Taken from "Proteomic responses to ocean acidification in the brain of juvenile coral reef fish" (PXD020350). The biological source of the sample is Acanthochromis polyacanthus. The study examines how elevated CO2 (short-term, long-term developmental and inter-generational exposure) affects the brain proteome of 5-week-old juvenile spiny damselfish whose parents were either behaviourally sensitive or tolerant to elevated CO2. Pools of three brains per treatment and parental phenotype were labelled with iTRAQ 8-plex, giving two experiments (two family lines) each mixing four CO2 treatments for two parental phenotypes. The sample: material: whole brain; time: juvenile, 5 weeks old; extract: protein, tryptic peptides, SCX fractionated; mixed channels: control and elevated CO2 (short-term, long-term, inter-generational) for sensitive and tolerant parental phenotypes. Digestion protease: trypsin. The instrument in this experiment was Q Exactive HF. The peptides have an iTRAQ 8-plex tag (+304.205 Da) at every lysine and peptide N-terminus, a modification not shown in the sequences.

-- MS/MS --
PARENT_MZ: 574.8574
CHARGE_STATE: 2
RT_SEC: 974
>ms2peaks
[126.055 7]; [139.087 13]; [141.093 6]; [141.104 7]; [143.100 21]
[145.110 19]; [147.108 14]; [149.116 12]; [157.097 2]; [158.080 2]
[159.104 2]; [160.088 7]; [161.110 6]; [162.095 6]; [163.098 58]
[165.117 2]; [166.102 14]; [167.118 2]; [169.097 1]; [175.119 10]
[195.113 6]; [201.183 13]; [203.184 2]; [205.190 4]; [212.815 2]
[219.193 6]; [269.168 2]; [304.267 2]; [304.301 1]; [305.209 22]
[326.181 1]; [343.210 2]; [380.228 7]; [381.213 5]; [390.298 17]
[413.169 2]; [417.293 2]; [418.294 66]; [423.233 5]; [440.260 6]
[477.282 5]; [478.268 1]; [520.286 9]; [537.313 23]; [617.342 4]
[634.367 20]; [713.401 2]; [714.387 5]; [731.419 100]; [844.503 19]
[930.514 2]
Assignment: LPPPPPAR, probability 99%
Mods: only the fixed ones; Chemical formula: C47[13C]7H89N14[15N]O12; Calculated mass: 1147.7020 Da; Precursor error: -1.6 ppm; Backbone bonds with an ion: 6 of 7; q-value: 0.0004; Order not fixed by the main ion series: P6-A7
Assignments: 175.119 y1, 343.210 y3, 440.260 y4, 537.313 y5, 634.367 y6, 731.419 y7, 418.294 b1, 326.181 y3-NH3, 423.233 y4-NH3, 520.286 y5-NH3, 617.342 y6-NH3, 714.387 y7-NH3, 390.298 a1, 167.118 int PP-CO, 169.097 int PA, 195.113 int PP